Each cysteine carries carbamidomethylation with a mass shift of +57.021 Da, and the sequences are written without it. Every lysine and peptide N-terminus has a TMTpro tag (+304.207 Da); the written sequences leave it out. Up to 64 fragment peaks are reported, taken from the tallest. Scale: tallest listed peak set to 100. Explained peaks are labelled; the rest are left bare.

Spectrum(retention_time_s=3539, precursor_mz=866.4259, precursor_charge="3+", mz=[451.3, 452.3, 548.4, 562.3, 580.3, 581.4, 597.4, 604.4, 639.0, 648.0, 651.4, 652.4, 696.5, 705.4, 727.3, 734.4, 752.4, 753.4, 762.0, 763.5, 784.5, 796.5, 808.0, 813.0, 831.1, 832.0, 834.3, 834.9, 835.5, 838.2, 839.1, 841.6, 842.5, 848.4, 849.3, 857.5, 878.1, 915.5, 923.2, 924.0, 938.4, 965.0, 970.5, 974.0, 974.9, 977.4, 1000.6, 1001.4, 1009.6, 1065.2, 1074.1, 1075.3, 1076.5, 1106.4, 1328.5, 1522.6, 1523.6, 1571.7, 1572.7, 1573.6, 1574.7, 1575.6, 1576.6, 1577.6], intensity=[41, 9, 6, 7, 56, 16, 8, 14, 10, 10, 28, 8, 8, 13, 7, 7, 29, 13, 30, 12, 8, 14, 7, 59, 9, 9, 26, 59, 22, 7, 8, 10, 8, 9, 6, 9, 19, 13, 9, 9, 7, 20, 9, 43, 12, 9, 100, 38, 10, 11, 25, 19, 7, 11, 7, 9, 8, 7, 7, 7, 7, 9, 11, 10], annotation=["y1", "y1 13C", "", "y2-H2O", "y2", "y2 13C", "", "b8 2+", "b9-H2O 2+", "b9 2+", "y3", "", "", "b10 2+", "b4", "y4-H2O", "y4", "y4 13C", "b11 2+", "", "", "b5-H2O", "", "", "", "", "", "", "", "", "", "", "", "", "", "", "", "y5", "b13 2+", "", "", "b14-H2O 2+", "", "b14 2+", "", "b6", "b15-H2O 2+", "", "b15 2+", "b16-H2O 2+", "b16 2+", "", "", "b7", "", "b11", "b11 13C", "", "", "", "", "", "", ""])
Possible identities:
* ASTYSYETSDLCYTAEK - high
Modified residues: only the fixed ones; From protein: Microtubule-associated protein 1B (MAP1B, P46821); Precursor neutral mass: 2596.256 Da; Termini: one end was not made by the enzyme; Residues the ladder does not order: A1-Y4, S5-Y6

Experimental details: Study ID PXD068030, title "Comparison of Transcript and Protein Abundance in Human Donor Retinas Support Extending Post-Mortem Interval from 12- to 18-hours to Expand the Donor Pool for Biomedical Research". Derived from Homo sapiens. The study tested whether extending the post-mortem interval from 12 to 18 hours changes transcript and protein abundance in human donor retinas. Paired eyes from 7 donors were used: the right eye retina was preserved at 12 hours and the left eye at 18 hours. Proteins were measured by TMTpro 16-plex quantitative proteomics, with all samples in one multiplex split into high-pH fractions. Recorded for this sample: material: retina (macular punch inferior to fovea); mixed in multiplex: post-mortem interval 12 h and 18 h, 7 donors; fraction: high pH fraction 22% acetonitrile. The protease used was trypsin. Fragmentation was carried out by CID, with Orbitrap Eclipse as the instrument. Fragments were measured at unit resolution, so match them within 0.5 m/z.